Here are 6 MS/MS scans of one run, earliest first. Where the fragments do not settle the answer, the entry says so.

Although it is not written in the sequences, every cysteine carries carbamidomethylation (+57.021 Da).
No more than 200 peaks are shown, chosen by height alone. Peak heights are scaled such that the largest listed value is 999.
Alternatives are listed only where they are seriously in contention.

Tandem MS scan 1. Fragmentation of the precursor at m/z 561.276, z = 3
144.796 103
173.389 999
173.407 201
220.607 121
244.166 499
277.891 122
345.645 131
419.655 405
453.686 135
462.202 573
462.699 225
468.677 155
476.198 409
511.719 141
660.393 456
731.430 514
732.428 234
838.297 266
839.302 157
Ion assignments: 244.166 [y2 +PK]; 660.393 [y6]; 731.430 [y7 +A]; 838.297 [b6]; 419.655 [b6++]; 476.198 [b7++ +I]; 511.719 [b8++ +A]; 732.428 [y7 isotope]; 839.302 [b6 isotope]
Best hit: AHHW[+31.9898]CNIATTTIPK
How sure: long shot

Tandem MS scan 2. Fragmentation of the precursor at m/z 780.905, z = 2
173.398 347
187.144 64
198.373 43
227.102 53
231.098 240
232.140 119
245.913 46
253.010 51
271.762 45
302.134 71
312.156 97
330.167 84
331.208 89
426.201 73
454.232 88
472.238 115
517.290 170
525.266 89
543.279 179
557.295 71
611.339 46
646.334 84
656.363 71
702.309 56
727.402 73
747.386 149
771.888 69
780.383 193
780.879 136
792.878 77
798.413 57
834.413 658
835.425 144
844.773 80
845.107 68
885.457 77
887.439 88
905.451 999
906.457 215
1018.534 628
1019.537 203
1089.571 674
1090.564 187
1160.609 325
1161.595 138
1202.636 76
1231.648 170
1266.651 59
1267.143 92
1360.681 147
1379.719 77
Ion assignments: 232.140 [y2 +GR]; 331.208 [y3 +V]; 517.290 [y4 +W]; 646.334 [y5 +Q[+0.9840]]; 747.386 [y6 +T]; 834.413 [y7 +S]; 905.451 [y8 +A]; 1018.534 [y9 +L]; 1089.571 [y10 +A]; 1160.609 [y11 +A]; 1231.648 [y12 +A]; 1360.681 [y13 +E]; 330.167 [b3 +VTE]; 472.238 [b5 +AA]; 543.279 [b6 +A]; 656.363 [b7 +L]; 727.402 [b8 +A]; 887.439 [y8-H2O]; 312.156 [b3-H2O]; 454.232 [b5-H2O]; 525.266 [b6-H2O]; 231.098 [int. TE]; 302.134 [int. TEA]; 906.457 [y8 isotope]; 1019.537 [y9 isotope]
Best hit: VTEAAALASTQ[+0.9840]WVGR
How sure: near certain
Monoisotopic mass: 1559.7944 Da; Protein: Fructose-1,6-bisphosphatase (glpX, A0A0D8FX58); Organism: Ferrimicrobium acidiphilum

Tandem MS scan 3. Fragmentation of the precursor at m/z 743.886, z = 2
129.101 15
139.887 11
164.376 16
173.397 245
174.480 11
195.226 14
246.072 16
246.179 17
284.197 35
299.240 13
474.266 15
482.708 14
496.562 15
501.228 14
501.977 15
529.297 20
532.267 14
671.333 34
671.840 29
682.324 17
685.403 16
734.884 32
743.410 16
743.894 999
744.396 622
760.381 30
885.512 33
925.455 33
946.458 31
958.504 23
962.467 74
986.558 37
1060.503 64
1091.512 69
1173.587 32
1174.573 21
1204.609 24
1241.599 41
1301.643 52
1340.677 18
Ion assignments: 532.267 [y4]; 760.381 [y6 +LD]; 946.458 [y7 +W]; 1060.503 [y8 +N]; 1173.587 [y9 +L]; 1301.643 [y11 +GA]; 734.884 [precursor-H2O++]
Best hit: GKGALNWLDDIER
How sure: near certain
Monoisotopic mass: 1485.7576 Da; Protein: Ubiquinone biosynthesis O-methyltransferase (ubiG2, A0A0D8FUY8); Organism: Ferrimicrobium acidiphilum; Specificity: one end was not made by the enzyme

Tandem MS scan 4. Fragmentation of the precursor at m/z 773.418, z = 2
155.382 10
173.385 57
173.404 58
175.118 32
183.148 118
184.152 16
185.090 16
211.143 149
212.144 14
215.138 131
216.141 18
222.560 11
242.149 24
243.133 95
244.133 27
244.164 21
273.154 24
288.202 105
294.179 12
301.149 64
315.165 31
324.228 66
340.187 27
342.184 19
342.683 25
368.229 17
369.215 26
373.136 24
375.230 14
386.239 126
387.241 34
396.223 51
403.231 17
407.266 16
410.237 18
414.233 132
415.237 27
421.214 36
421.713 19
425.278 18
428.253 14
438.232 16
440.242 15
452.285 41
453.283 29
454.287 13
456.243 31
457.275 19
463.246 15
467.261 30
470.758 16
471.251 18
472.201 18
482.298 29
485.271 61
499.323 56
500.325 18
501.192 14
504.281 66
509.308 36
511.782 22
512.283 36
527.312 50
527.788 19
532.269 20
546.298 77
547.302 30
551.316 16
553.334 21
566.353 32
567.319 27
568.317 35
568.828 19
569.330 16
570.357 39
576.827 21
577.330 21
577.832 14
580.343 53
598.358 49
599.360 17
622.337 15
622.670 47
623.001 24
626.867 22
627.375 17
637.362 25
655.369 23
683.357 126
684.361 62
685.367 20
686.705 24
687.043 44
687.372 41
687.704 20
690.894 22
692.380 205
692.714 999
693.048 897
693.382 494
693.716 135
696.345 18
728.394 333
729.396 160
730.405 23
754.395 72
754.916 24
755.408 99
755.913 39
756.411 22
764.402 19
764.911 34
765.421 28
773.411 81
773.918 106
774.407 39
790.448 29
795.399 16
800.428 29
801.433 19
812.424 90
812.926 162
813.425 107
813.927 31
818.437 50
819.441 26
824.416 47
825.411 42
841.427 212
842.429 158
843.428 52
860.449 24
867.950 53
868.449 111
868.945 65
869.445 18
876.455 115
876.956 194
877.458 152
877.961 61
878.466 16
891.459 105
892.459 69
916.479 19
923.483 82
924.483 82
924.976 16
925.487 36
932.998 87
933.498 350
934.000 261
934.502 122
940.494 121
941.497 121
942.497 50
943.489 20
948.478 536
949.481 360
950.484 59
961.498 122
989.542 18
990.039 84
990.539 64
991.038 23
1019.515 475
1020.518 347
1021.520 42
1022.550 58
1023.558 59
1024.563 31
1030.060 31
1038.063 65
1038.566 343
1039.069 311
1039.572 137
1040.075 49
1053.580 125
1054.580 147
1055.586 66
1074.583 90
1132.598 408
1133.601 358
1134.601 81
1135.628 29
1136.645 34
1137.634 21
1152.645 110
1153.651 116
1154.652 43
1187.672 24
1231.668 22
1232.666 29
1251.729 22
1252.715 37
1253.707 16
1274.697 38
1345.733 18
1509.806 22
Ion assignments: 175.118 [y1 +R]; 288.202 [y2 +L]; 403.231 [y3 +D]; 532.269 [y4 +E]; 728.394 [y6 +PV]; 891.459 [y7 +Y]; 948.478 [y8 +G]; 1019.515 [y9 +A]; 1132.598 [y10 +L]; 1231.668 [y11 +V]; 315.165 [b4]; 414.233 [b5 +V]; 527.312 [b6 +L]; 598.358 [b7 +A]; 655.369 [b8 +G]; 818.437 [b9 +Y]; 396.223 [b5-H2O]; 509.308 [b6-H2O]; 580.343 [b7-H2O]; 637.362 [b8-H2O]; 800.428 [b9-H2O]; 386.239 [a5]; 499.323 [a6]; 570.357 [a7]; 790.448 [a9]; 764.402 [precursor-H2O++]; 764.911 [precursor-NH3++]; 773.411 [precursor++]; 242.149 [int. LAG]; 301.149 [int. GSGV]; 387.241 [a5 isotope]; 415.237 [b5 isotope]; 500.325 [a6 isotope]; 599.360 [b7 isotope]; 729.396 [y6 isotope]; 730.405 [y6 2nd isotope]; 773.918 [precursor++ isotope]; 801.433 [b9-H2O isotope]; 819.441 [b9 isotope]; 892.459 [y7 isotope]; 949.481 [y8 isotope]; 950.484 [y8 2nd isotope]; 1020.518 [y9 isotope]; 1021.520 [y9 2nd isotope]; 1133.601 [y10 isotope]; 1134.601 [y10 2nd isotope]; 1232.666 [y11 isotope]
Best hit: LGSGVLAGYPVEDLR
How sure: near certain
Monoisotopic mass: 1544.8199 Da; Protein: Elongation factor G (fusA2, A0A0D8FXL9); Organism: Ferrimicrobium acidiphilum; Specificity: one end was not made by the enzyme

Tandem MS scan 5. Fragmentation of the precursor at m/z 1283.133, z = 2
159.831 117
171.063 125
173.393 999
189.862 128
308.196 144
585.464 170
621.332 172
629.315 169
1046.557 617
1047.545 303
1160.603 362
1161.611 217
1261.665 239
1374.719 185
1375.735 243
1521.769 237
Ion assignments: 621.332 [y5]; 1046.557 [y9]; 1160.603 [y10 +N]; 1374.719 [y12 +LT]; 1521.769 [y13 +M[+15.9949]]; 1161.611 [y10 isotope]
Best hit: ELVDEDTAGIM[+15.9949]LTNPNTLGLFER with an M+1 precursor
How sure: very likely
Monoisotopic mass: 2563.2476 Da; Protein: glycine dehydrogenase (aminomethyl-transferring) (gcvPB, A0A0D8FXH1); Organism: Ferrimicrobium acidiphilum

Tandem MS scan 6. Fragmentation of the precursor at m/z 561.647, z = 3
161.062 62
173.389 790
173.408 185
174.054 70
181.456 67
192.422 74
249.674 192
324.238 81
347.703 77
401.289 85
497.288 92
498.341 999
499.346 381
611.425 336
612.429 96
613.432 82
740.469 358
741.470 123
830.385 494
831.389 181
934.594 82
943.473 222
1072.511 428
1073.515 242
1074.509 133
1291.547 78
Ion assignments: 401.289 [y3 +LLR]; 498.341 [y4 +P]; 249.674 [y4++]; 611.425 [y5 +L]; 740.469 [y6 +E]; 497.288 [b4]; 830.385 [b6 +DW[+31.9898]]; 943.473 [b7 +L]; 1072.511 [b8 +E]; 499.346 [y4 isotope]; 612.429 [y5 isotope]; 741.470 [y6 isotope]; 831.389 [b6 isotope]; 1073.515 [b8 isotope]; 1074.509 [b8 2nd isotope]
Best hit: VHFLDW[+31.9898]LELPLLR
How sure: very likely
Monoisotopic mass: 1681.9192 Da; Protein: Potassium-transporting ATPase potassium-binding subunit (kdpA2, A0A0D8FVZ9); Organism: Ferrimicrobium acidiphilum

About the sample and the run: Material from Ferrimicrobium acidiphilum DSM 19497 was analysed. Sample details: run type: fraction series; strain: DSM 19497; material: cells; fraction: basic reverse phase fraction 10. Peptides were generated by digestion with trypsin. Note that the data were acquired on Orbitrap Fusion with HCD fragmentation.